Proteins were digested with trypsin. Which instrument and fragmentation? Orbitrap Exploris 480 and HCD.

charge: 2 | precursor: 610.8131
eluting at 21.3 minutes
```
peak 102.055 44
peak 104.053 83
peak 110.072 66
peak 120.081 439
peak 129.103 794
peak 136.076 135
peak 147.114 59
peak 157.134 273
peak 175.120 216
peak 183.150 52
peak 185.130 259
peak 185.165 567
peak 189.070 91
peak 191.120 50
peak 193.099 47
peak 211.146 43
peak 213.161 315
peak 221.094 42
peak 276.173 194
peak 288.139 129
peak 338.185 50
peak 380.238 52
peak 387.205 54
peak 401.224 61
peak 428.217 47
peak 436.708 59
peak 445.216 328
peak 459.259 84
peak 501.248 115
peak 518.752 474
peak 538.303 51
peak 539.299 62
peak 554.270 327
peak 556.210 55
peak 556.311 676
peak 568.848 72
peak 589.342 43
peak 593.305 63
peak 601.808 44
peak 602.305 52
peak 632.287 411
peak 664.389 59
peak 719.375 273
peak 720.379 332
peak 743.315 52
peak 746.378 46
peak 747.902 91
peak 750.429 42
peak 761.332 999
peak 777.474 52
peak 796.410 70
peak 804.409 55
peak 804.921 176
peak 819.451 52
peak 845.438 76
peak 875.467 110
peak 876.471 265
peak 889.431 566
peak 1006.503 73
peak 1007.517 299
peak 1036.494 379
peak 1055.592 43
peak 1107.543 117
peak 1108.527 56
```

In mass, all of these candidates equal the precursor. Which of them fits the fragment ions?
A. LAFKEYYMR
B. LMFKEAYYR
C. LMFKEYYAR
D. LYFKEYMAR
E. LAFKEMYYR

Option: E; peptide: LAFKEMYYR.

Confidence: 99%
Explained peaks: 175.120 (y1), 338.185 (y2), 501.248 (y3), 632.287 (y4), 761.332 (y5), 889.431 (y6), 445.216 (y6^2), 1036.494 (y7), 518.752 (y7^2), 1107.543 (y8), 554.270 (y8^2), 185.130 (b2), 589.342 (b5), 720.379 (b6), 743.315 (y5-18), 436.708 (y6-17^2), 157.134 (a2), 601.808 (p-18^2), 602.305 (p-17^2), 276.173 (int. FK), 102.055 (E immonium), 104.053 (M immonium), 120.081 (F immonium), 136.076 (Y immonium)
Probably co-isolated: VIMGVYPPSAGK (2+, m/z 609.83): 147.114 (y1), 213.161 (b2), 401.224 (b4), 459.259 (y5), 556.311 (y6), 719.375 (y7), 875.467 (y9), 1006.503 (y10)